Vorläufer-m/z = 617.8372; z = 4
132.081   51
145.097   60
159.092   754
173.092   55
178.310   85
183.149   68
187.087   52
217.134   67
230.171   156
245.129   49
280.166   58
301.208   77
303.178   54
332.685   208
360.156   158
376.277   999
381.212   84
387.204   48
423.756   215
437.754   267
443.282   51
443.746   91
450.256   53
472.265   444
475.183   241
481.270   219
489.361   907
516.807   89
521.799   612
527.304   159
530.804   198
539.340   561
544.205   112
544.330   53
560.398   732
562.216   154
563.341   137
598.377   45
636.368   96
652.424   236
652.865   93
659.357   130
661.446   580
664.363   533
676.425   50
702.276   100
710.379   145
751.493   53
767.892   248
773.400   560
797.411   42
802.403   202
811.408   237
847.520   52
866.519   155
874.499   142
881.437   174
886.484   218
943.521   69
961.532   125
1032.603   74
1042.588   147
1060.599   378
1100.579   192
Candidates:
#1 (+229.16)-APEHPISVPFDDSWTALK(+229.16), 99%
Mods: a TMT 6/10/11-plex tag on the N-terminus and a TMT 6/10/11-plex tag on K18; Chemical formula: C109[13C]8H176N24[15N]2O32; Theoretical neutral mass: 2467.3153 Da; Error: +1.8 ppm; Share of listed intensity explained: 72%; Precursor neutral mass: 2467.320 Da; Residues whose order the peaks leave open: P2-E3, P9-F10
Assigned peaks:
m/z 376.277: y1
m/z 489.361: y2
m/z 560.398: y3
m/z 661.446: y4
m/z 847.520: y5
m/z 301.208: b1
m/z 527.304: b3
m/z 664.363: b4
m/z 332.685: b4^2+
m/z 381.212: b5^2+
m/z 874.499: b6
m/z 437.754: b6^2+
m/z 961.532: b7
m/z 481.270: b7^2+
m/z 1060.599: b8
m/z 530.804: b8^2+
m/z 652.865: b10^2+
m/z 710.379: b11^2+
m/z 767.892: b12^2+
m/z 811.408: b13^2+
m/z 943.521: b7-H2O
m/z 472.265: b7-H2O^2+
m/z 1042.588: b8-H2O
m/z 521.799: b8-H2O^2+
m/z 802.403: b13-H2O^2+
m/z 636.368: a4
m/z 1032.603: a8
m/z 145.097: internal TA-CO
m/z 173.092: internal TA
m/z 217.134: internal PF-CO
m/z 245.129: internal PF
m/z 360.156: internal PFD
m/z 475.183: internal PFDD
m/z 562.216: internal PFDDS
m/z 159.092: imm W
m/z 230.171: intact tag
Further peaks fit a co-eluting peptide: (+229.16)-NVTDNIVDVIYK(+229.16), charge 3, m/z 617.69; its peaks: b2 443.282, y2 539.340, b3 544.330, y3 652.424, b4 659.357, y4 751.493, b5 773.400, y5 866.519, b6 886.484, b8 1100.579

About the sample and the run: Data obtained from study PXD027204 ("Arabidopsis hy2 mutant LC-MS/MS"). The sample under study is from Arabidopsis thaliana. Experimental condition: strain: Col-4; material: seedlings; genotype: wild type; medium: half-strength Murashige and Skoog, 1% sucrose, agar; fraction: 5. Cleavage enzyme: trypsin. Peptides were fragmented with HCD and the spectra were recorded on Orbitrap Fusion Lumos.